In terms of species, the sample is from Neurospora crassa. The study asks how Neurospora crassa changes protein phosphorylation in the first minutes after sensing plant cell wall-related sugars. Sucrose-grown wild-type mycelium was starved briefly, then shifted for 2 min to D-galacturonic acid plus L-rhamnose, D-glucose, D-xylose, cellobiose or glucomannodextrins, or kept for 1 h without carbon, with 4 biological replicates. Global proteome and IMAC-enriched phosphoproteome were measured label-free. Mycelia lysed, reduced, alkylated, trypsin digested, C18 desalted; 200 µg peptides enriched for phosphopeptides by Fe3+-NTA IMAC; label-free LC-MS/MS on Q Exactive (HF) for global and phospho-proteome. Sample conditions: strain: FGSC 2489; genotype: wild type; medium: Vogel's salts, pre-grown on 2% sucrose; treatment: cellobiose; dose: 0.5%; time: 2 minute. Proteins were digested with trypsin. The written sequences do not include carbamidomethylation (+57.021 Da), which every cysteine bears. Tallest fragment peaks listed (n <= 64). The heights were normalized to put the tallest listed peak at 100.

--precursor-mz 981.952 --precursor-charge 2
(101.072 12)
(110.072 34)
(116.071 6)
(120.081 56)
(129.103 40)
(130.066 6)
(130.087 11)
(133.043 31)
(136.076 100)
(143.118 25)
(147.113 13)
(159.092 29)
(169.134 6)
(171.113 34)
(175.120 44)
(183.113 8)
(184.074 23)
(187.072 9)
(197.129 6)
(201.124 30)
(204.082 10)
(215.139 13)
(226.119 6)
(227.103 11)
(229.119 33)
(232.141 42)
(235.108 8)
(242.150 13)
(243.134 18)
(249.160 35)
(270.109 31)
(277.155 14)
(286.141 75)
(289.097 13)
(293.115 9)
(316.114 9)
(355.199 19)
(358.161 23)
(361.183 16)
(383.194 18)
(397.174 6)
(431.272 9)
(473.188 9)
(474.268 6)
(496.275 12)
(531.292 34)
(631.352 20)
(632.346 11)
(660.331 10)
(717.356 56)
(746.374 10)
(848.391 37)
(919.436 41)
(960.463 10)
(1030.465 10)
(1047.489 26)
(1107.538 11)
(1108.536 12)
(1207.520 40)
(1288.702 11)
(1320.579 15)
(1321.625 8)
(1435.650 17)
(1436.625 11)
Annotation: y1 = 175.120; y2 = 232.141; y3 = 361.183; y4 = 474.268; y5 = 531.292; y6 = 660.331; y7 = 717.356; y8 = 848.391; y9 = 919.436; y10 = 1047.489; y11 = 1207.520; y13 = 1435.650; b2 = 171.113; b3 = 286.141; y10-NH3 = 1030.465; a2 = 143.118; internal DLE = 358.161; internal DLED = 473.188; immonium Q = 101.072; immonium C(cam) = 133.043
Hits: {"GLDLEDLCQAMGEGLEGR": 0.99}
Modifications: only the fixed ones
Molecular formula: C79H131N23O31S2
Calculated monoisotopic mass: 1961.8823 Da
Intensity explained: 43%
Backbone bonds with an ion: 14 of 17
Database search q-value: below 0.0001
Protein: 6-phosphogluconate dehydrogenase C-terminal domain-like protein (NCU07422, Q7S1F2)
Residues: 382-399
Measured neutral mass: 1961.889 Da
Residues the ladder does not order: G1-L2, L4-E5, D6-L7